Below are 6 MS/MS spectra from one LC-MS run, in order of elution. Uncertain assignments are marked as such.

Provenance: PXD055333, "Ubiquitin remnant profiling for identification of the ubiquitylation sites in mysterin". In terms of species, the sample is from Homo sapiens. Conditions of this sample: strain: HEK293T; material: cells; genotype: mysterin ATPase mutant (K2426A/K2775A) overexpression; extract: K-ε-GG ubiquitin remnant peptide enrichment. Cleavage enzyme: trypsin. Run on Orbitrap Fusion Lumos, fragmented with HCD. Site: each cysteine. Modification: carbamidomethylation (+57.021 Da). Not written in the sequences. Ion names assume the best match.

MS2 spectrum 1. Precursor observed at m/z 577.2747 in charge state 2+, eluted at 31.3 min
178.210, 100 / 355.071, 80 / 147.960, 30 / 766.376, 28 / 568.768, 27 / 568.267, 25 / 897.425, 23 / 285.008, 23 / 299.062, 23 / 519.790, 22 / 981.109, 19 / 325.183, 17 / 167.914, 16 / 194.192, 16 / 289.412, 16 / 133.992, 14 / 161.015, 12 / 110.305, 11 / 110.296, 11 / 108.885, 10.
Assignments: 766.38 (y5), 897.43 (y6 +M), 568.27 (precursor-H2O++), 568.77 (precursor-NH3++)
Best match: QQMGK(+114.04)EYR
Confidence in the match: fairly high, 90%
Not ruled out: none in contention
Monoisotopic mass: 1152.5346 Da
Cleavages seen: 2 of 7
Source protein: 14-3-3 protein beta/alpha (YWHAB, P31946)
Species: Homo sapiens

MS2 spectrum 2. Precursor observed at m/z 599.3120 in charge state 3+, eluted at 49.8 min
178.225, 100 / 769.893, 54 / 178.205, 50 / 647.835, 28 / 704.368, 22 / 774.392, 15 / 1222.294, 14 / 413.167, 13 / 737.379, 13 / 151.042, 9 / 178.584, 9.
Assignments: 647.84 (y10++), 704.37 (y11++ +L), 769.89 (y12++ +M)
Best match: ASVMLFMKGNK(+114.04)QEAK
Confidence in the match: very low, 25%
Not ruled out: ASVMLFMKGNKQEAK(+114.04), very low, 20%; ASVMLFMK(+114.04)GNKQEAK, very low, 15%; other, low, 40%

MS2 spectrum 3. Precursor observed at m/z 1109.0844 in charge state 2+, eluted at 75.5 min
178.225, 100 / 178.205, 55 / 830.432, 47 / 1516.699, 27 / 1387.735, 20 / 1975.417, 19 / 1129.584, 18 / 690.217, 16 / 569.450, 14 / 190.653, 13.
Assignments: 830.43 (y6), 1129.58 (y9 +ALD), 1387.74 (b13)
Best match: KVGFVGISNWALDPAK(+114.04)MNR
Confidence in the match: low, 60%
Not ruled out: other, low, 40%

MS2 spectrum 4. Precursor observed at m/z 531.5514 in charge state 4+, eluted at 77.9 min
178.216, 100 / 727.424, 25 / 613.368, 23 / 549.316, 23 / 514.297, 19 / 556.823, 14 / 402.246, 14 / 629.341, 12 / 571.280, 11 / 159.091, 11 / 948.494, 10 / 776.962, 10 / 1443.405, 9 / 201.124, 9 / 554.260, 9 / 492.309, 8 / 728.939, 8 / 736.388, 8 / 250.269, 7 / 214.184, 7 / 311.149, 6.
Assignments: 514.30 (y4), 492.31 (y7++ +K(+114.04)VK), 556.82 (y8++ +E), 613.37 (y9++ +I), 727.42 (y11++ +DI), 776.96 (y12++ +V), 571.28 (b5), 554.26 (b5-NH3)
Best match: SNQQLVDIIEK(+114.04)VKPEIR
Confidence in the match: medium, 65%
Not ruled out: SNQQLVDIIEKVK(+114.04)PEIR, very low, 25%
Source protein: Proteasome activator complex subunit 3 (PSME3, P61289)
Species: Homo sapiens

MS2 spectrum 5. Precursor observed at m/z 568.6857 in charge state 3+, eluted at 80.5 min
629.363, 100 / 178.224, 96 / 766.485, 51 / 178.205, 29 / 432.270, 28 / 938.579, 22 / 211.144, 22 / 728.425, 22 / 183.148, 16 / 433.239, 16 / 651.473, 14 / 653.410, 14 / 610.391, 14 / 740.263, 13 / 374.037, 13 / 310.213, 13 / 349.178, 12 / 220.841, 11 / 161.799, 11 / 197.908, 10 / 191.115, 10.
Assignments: 433.24 (y4), 629.36 (y6 +PV), 728.43 (y7 +V), 938.58 (y9 +PL), 653.41 (b5), 766.49 (b6 +I), 432.27 (b7++ +P), 183.15 (internal-LP-CO), 211.14 (internal-LP), 310.21 (internal-PLV)
Best match: LK(+114.04)LPSIPLVPVSAQK
Confidence in the match: fairly high, 90%
Not ruled out: none in contention
Monoisotopic mass: 1703.0345 Da
Cleavages seen: 6 of 14
Source protein: Mitochondrial import receptor subunit TOM34 (TOMM34, Q15785)
Species: Homo sapiens

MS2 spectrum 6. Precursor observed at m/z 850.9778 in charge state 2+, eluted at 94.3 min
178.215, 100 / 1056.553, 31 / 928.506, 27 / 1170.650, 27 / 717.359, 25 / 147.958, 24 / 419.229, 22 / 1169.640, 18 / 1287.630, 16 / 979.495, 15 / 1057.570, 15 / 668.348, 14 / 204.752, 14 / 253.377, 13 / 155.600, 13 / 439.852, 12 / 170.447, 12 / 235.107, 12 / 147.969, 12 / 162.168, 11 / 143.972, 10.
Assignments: 668.35 (y5), 928.51 (y7 +FL), 1056.55 (y8 +Q), 1169.64 (y9 +I), 419.23 (b4), 1170.65 (b10)
Best match: LAYAIIQFLHDQLR
Confidence in the match: fairly high, 90%
Not ruled out: none in contention
Monoisotopic mass: 1699.9410 Da
Cleavages seen: 6 of 13
Source protein: Small glutamine-rich tetratricopeptide repeat-containing protein alpha (SGTA, O43765)
Species: Homo sapiens